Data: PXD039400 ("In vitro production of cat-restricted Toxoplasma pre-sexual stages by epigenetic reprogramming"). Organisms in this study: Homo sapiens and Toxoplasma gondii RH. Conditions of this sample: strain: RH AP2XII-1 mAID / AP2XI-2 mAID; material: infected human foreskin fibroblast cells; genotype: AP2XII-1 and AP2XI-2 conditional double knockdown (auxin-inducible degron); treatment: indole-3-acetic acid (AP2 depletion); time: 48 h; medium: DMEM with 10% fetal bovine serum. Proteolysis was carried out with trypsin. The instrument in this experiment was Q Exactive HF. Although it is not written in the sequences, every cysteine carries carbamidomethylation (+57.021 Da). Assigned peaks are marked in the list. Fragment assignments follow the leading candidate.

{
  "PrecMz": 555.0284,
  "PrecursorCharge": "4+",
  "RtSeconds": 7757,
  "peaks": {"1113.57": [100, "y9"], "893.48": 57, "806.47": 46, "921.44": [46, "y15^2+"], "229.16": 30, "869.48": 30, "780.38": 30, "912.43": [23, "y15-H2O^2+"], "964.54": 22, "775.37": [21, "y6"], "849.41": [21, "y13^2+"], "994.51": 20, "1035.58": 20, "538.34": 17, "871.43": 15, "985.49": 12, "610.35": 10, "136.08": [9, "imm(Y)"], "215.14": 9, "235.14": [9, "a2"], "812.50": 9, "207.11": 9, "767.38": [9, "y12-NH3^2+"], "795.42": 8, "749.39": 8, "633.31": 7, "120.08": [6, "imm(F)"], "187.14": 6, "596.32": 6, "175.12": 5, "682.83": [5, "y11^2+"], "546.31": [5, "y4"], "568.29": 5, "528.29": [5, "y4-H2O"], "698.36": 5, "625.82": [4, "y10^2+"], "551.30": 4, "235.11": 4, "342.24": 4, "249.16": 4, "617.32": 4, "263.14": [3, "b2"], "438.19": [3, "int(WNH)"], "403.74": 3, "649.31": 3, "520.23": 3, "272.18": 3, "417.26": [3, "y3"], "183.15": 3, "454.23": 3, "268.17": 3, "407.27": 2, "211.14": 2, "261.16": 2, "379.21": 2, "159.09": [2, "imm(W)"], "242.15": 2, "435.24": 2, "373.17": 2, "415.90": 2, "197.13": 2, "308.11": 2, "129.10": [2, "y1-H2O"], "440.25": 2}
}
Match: VYIGSFWNHPLQNDENRK
Chance of being right: 0.99
Alternatives: none in contention
PTMs: none | Molecular formula: C100H145N29O29 | Intensity explained: 38% | Cleavages seen: 9 of 17 | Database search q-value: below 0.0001